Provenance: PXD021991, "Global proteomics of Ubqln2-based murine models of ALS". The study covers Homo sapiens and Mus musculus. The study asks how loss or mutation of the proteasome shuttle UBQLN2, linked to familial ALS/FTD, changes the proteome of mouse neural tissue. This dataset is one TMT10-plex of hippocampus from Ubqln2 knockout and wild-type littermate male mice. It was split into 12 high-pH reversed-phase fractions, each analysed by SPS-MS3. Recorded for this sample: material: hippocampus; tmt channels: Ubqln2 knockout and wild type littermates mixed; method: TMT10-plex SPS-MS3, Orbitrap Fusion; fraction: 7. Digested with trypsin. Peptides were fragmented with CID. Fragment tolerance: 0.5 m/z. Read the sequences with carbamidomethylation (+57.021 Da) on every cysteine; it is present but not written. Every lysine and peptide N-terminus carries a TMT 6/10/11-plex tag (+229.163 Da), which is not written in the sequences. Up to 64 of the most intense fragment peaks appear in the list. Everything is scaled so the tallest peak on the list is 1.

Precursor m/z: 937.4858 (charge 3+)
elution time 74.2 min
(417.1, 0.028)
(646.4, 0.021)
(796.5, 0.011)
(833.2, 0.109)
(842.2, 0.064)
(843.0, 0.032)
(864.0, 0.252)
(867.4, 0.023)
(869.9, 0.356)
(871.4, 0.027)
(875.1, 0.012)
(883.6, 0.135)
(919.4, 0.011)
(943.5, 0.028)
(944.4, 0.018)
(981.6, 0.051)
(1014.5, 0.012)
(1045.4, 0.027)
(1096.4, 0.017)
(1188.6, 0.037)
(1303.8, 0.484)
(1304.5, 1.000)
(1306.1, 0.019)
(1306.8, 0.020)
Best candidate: no peptide assigned
Measured neutral mass: 2809.436 Da